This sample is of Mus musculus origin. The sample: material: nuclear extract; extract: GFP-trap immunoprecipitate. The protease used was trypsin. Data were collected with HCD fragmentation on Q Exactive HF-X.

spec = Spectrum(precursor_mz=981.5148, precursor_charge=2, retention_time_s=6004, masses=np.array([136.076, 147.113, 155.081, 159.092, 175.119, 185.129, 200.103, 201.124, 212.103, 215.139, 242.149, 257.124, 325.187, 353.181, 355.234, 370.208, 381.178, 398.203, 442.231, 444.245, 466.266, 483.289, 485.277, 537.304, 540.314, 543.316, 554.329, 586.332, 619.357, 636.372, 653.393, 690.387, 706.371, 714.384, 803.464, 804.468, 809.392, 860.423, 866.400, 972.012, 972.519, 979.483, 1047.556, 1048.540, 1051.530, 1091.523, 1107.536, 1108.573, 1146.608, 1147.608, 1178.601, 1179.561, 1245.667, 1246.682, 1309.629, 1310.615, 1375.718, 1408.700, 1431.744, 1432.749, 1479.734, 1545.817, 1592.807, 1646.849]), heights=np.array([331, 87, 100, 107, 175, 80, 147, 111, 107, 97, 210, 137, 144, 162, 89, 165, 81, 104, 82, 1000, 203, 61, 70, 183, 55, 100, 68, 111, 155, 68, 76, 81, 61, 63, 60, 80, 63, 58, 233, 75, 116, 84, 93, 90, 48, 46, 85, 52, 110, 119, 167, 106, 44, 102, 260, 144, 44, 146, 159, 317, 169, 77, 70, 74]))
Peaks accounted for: 147.113 y_1+ +K, 444.245 y_4+ +PAE, 543.316 y_5+ +V, 706.371 y_6+ +Y, 809.392 y_7+ +C, 866.400 y_8+ +G, 979.483 y_9+ +L, 1107.536 y_10+ +Q, 1178.601 y_11+ +A, 1309.629 y_12+ +M, 1408.700 y_13+ +V, 1479.734 y_14+ +A, 1592.807 y_15+ +L, 200.103 b_2+ +QA, 257.124 b_3+ +G, 370.208 b_4+ +L, 483.289 b_5+ +L, 554.329 b_6+ +A, 653.393 b_7+ +V, 353.181 b_4-NH3+, 466.266 b_5-NH3+, 537.304 b_6-NH3+, 636.372 b_7-NH3+, 972.519 prec-H2O++, 185.129 internal LA, 242.149 internal QL, 355.234 internal AGLL, 136.076 immonium Y
Top candidate: QAGLLAVMAQLGCYVPAEK
Reliability: 99%
Molecular formula: C87H144N22O25S2
Monoisotopic mass: 1961.0114 Da
Intensity explained: 57%
Bonds covered: 15 of 18
Protein's organism: Mus musculus
Measured neutral mass: 1961.015 Da
Residues the ladder does not order: Q1-A2, P16-E18